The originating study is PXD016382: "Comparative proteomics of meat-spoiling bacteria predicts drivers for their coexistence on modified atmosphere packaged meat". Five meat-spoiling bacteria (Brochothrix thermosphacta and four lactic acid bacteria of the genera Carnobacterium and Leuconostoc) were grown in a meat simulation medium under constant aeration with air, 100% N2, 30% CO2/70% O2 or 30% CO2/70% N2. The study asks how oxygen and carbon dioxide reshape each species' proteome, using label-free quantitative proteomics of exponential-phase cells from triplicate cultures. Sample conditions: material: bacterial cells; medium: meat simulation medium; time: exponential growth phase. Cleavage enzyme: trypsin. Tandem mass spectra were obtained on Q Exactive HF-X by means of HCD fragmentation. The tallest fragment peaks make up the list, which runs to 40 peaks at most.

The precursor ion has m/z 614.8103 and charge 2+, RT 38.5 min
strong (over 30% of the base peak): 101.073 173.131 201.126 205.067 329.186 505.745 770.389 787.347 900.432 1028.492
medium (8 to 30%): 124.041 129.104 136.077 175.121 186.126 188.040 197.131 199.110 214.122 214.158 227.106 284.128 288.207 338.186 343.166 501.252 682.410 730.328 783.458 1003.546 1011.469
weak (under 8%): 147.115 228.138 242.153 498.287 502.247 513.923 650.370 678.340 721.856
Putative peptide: TVQIGNDYYR - 0.99
Mods: none
Calculated mass: 1227.5884 Da
Backbone bonds with an ion: 7 of 9
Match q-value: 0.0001
Precursor neutral mass: 1227.606 Da
Stretches of unproven order: T1-V2, N6-D7
Peak identities: 175.121 (y1), 338.186 (y2), 501.252 (y3), 730.328 (y5), 787.347 (y6), 900.432 (y7), 1028.492 (y8), 201.126 (b2), 329.186 (b3), 1011.469 (y8-NH3), 505.745 (y8-H2O²⁺), 173.131 (a2), 214.158 (int(QI-CO)), 228.138 (int(VQ)), 242.153 (int(QI)), 101.073 (immonium Q), 136.077 (immonium Y)